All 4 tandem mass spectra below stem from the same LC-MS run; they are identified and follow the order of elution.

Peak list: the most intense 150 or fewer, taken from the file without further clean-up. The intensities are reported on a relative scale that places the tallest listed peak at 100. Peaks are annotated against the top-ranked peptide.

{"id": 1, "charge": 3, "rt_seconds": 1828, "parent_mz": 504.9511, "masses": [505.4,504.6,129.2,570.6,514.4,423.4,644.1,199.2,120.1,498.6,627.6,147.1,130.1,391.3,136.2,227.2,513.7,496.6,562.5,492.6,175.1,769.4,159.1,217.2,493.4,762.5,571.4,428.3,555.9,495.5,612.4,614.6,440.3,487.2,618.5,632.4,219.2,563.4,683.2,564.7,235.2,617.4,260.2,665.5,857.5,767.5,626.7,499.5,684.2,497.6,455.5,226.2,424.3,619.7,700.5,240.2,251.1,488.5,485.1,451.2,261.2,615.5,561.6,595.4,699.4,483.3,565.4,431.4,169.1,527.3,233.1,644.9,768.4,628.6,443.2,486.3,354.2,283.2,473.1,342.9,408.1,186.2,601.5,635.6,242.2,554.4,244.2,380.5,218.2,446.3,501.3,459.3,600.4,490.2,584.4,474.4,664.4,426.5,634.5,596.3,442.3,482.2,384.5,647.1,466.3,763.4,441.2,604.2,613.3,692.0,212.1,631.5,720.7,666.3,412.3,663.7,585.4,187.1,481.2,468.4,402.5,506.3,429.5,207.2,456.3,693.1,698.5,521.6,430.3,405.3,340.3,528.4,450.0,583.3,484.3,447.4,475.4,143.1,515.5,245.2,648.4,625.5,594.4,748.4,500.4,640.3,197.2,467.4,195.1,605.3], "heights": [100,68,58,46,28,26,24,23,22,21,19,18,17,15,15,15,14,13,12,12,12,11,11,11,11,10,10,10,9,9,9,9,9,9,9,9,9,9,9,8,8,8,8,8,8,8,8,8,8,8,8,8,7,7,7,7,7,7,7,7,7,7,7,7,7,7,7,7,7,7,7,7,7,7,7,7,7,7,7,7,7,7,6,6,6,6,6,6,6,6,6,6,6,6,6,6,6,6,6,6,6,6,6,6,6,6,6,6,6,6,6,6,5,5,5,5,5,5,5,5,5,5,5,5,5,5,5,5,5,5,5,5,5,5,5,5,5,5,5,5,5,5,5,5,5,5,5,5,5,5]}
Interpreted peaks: y1 +K 147.1, y2 +L 260.2, y3 +M 391.3, y7 857.5, y10^2 +PGK 570.6, y11^2 +F 644.1, y12^2 +L 700.5, b2 +IL 227.2, b11^2 627.6, y1-H2O 129.2, a2 199.2, immonium F 120.1
Match: ILFPGKTNNHMLK, secure
Observed mass: 1511.831 Da | Residues whose order the peaks leave open: P4-K6, T7-H10

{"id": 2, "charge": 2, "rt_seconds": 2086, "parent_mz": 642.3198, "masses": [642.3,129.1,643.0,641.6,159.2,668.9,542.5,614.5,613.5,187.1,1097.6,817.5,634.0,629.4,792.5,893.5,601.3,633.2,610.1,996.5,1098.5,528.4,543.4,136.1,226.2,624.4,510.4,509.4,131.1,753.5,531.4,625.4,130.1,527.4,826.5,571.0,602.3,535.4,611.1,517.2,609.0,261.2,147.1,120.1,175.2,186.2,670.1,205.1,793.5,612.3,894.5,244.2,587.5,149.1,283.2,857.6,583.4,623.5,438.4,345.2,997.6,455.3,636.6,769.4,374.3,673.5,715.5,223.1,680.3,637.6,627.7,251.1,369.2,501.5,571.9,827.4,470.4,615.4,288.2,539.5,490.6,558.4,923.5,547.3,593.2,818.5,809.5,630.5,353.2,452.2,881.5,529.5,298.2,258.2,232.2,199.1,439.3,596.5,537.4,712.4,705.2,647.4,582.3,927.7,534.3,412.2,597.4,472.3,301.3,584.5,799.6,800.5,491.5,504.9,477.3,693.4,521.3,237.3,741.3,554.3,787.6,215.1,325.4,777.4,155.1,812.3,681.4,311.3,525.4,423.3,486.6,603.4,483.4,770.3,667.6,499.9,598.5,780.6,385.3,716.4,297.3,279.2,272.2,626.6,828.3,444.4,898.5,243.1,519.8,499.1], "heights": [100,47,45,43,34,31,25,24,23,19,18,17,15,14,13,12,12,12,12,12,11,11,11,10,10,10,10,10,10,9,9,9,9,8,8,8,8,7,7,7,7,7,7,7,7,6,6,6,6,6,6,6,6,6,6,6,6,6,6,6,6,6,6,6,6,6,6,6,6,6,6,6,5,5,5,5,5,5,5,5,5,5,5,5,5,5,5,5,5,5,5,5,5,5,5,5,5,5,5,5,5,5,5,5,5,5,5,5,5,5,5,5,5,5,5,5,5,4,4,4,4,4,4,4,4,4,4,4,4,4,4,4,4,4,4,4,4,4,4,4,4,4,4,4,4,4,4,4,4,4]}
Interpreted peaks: y1 +K 147.1, y2 +N 261.2, y3 +L 374.3, y5 +PA 542.5, y6 +S 629.4, y7 +Y 792.5, y8 +T 893.5, y9 +C 996.5, y10 +T 1097.6, b2 +SV 187.1, b3 +T 288.2, y1-H2O 129.1, y2-NH3 244.2, a2 159.2, immonium Y 136.1, y5 iso1 543.4, y6 iso1 630.5, y7 iso1 793.5, y8 iso1 894.5, y9 iso1 997.6, y10 iso1 1098.5
Match: SVTCTYSPALNK, probable
Observed mass: 1282.625 Da

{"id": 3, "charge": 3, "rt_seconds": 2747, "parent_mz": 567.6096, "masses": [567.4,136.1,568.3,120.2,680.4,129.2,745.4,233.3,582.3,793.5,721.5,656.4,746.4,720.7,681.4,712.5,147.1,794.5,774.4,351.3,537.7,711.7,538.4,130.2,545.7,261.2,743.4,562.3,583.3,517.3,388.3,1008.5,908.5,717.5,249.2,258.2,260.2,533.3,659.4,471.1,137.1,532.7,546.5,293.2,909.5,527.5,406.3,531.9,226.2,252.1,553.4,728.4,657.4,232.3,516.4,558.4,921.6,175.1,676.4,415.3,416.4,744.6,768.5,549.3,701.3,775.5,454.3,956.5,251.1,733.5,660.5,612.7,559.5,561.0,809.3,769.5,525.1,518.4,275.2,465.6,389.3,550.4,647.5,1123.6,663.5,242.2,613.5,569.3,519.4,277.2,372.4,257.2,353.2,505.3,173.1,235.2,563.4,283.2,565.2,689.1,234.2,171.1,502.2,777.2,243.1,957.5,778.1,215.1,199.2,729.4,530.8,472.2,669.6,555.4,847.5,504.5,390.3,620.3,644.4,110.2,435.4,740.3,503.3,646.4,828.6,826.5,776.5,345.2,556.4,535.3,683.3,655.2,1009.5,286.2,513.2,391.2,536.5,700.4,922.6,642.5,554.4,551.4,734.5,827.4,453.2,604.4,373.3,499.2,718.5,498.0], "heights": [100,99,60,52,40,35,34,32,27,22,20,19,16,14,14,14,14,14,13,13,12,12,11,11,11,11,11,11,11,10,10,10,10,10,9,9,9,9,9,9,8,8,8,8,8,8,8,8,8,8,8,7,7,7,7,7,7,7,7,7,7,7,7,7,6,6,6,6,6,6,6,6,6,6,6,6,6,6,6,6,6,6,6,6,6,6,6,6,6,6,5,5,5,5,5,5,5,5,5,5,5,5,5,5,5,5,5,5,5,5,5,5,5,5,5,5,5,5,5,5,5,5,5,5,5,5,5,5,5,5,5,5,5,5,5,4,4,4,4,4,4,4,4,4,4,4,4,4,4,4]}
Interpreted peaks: y1 +K 147.1, y2 +Q 275.2, y3 +L 388.3, y4 +E 517.3, y5 +Y 680.4, y6 +I 793.5, y7 +Y 956.5, b2 +NH 252.1, b3 +V 351.3, b4 +C 454.3, b5 +Q 582.3, b6 +Y 745.4, b7 +Y 908.5, y1-H2O 129.2, immonium H 110.2, immonium Y 136.1, b5 iso1 583.3, y5 iso1 681.4, b6 iso1 746.4, y6 iso1 794.5
Match: NHVCQYYIYELQK, probable
Observed mass: 1699.807 Da

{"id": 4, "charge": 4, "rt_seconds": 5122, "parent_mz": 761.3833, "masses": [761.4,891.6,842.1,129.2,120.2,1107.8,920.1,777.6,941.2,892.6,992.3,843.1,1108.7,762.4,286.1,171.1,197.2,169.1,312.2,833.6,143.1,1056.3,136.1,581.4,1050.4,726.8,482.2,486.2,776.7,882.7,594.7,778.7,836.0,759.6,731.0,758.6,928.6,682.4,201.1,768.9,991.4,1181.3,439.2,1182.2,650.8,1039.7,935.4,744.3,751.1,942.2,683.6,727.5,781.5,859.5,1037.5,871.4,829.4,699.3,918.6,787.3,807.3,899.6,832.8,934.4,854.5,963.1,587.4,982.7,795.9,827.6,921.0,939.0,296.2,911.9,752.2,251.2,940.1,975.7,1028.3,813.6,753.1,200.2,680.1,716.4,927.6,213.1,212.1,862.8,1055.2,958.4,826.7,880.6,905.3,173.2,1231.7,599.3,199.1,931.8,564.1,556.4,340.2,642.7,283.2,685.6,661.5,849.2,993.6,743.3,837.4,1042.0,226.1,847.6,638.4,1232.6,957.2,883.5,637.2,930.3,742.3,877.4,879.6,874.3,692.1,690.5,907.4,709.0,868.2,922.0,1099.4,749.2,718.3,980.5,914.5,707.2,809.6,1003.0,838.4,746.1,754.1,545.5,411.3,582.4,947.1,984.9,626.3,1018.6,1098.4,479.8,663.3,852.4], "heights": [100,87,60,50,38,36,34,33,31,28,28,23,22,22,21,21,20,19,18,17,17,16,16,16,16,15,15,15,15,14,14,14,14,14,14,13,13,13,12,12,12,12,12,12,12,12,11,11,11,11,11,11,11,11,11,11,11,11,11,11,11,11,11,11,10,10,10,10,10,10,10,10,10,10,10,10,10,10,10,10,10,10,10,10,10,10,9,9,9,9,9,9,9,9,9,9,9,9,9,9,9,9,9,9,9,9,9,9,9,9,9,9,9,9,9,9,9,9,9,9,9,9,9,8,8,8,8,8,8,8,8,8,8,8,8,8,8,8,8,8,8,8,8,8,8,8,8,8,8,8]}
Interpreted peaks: y4 486.2, y5 +T 587.4, y6 +E 716.4, y8 +FA 934.4, y9 +C 1037.5, y14^2 777.6, y15^2 +E 842.1, y16^2 +V 891.6, y17^2 +V 941.2, y20^2 +CET 1107.8, y21^2 +F 1181.3, y22^2 +T 1231.7, y25^3 +PVV 920.1, b2 +VA 171.1, b3 +D 286.1, b5 +PV 482.2, b6 +V 581.4, b7 +T 682.4, b8 +F 829.4, b15^2 795.9, b20^2 1055.2, y1-H2O 129.2, a2 143.1, immonium F 120.2, b6 iso1 582.4
Match: VADPVVTFCETVVETSSLKCFAETPNKK, probable
Observed mass: 3041.504 Da

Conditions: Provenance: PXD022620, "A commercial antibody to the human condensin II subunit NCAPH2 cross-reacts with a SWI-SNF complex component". The sample derives from Homo sapiens. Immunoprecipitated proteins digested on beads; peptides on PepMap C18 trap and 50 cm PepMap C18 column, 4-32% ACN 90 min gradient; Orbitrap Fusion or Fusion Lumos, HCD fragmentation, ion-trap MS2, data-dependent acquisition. Protein digestion was performed with trypsin. Fragmentation | HCD. The fragment scans are low resolution (about ±0.5 m/z).